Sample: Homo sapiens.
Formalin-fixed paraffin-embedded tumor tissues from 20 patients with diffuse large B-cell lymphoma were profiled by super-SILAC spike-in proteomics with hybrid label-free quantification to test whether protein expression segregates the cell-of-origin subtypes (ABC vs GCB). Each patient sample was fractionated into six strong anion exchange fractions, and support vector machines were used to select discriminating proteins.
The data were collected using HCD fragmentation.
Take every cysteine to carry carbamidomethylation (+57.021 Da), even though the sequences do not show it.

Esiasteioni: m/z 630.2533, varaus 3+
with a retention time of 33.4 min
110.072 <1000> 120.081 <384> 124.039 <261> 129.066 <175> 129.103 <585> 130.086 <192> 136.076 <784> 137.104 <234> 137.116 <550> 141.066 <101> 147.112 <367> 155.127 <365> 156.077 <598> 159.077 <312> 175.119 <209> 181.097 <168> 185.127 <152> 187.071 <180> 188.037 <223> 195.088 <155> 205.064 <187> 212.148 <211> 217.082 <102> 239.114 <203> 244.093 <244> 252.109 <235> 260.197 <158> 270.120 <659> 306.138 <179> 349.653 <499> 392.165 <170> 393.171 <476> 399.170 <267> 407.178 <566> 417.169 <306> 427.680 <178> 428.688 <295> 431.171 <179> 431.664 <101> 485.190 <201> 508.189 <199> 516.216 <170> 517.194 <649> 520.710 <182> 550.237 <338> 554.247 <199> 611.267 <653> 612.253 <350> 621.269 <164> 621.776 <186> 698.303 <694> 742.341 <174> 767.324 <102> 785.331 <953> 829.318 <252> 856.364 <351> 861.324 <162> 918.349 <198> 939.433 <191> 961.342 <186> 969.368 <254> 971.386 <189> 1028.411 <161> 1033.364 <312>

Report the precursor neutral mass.
1887.738 Da, calculated as (m/z − 1.00728) × 3.

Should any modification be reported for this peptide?
Modified: yes (oxidation on M2).

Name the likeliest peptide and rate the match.
GM(+15.99)GGHGYGGAGDASSGFHGGH - very strong, 99%

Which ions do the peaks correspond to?
110.072  H immonium
120.081  F immonium
129.066  int GA
136.076  Y immonium
141.066  b2-CH4SO
156.077  y1
159.077  int AS
187.071  int DA
195.088  y2-H2O
205.064  b2
244.093  int AGD
252.109  y3-H2O
270.120  y3
306.138  y6++
349.653  y7++
392.165  b5-CH4SO
393.171  y8++
407.178  y4
428.688  y9++
431.171  b10++
508.189  b12-H2O++
517.194  b12++
550.237  y12++
554.247  y5
611.267  y6
612.253  b7-CH4SO
698.303  y7
767.324  y8-H2O
785.331  y8
856.364  y9
861.324  b10
918.349  b11
971.386  y10
1028.411  y11
1033.364  b12

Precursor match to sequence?
The calculated value is m/z 630.2520, and the resulting error is +2.0 ppm.

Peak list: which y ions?
y1, y3, y4, y5, y6, y7, y8, y9, y10, y11 and y12.